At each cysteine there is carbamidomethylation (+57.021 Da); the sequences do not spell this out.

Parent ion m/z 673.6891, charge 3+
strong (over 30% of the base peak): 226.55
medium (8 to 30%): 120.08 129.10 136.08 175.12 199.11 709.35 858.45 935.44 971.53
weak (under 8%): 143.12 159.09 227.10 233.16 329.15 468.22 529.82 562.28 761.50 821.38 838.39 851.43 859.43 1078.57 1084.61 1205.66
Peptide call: KPWIADFLIPEFGVACR 90%
Modifications: only the fixed ones; Calculated monoisotopic mass: 2018.0448 Da; Bond coverage: 7 of 16; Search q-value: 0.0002; Order taken from the database: K1-F7, G13-C16
Peak annotations:
ion	m/z
imm. F	120.08
y8	935.44
b8	971.53
y6	709.35
y1	175.12
b7	858.45
int. PE-28	199.11
int. PE	227.10
imm. W	159.09
y5	562.28
y7	838.39
y8^2	468.22
b9	1084.61

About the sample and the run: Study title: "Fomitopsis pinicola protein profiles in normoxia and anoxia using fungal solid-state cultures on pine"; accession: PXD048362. Sample species: Fomitopsis pinicola. The proteins underwent trypsin digestion. These spectra were measured on Orbitrap Exploris 480.